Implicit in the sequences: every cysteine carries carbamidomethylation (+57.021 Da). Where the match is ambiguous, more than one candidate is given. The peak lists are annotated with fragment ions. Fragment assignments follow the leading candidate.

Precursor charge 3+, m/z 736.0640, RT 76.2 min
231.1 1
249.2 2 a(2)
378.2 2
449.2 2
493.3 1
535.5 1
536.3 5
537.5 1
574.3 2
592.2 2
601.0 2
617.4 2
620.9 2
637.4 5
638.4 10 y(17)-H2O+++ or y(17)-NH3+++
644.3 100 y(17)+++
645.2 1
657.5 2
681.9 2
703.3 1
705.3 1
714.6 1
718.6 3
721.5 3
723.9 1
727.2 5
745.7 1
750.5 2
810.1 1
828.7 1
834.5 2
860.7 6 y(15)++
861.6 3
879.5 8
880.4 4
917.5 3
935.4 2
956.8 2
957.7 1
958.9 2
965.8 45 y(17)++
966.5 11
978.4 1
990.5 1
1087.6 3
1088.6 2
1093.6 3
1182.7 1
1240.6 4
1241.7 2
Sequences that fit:
  YIPLTEKDKQEMLQTIGAK (very high, 99%)
Modifications: none; Elemental formula: C98H164N24O31S; Precursor error: -0.6 ppm; Matched intensity: 60%; Protein's organism: Staphylococcus aureus; Measured neutral mass: 2205.170 Da

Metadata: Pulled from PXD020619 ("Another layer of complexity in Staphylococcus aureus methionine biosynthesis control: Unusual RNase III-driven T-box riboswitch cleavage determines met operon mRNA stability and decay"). This one is from Staphylococcus aureus subsp. aureus str. Newman. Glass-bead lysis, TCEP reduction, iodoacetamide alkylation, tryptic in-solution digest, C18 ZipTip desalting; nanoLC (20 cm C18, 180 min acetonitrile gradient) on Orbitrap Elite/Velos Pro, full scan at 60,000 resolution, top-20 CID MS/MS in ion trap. Sample conditions: strain: Newman; material: cells; medium: chemically defined medium without methionine; treatment: methionine addition after methionine deprivation; dose: 10 mM methionine; time: 60 min after methionine addition; method: Orbitrap Elite, label-free. The digesting enzyme was trypsin. How were the ions fragmented? By CID. Expect fragment mass errors of up to 0.5 m/z.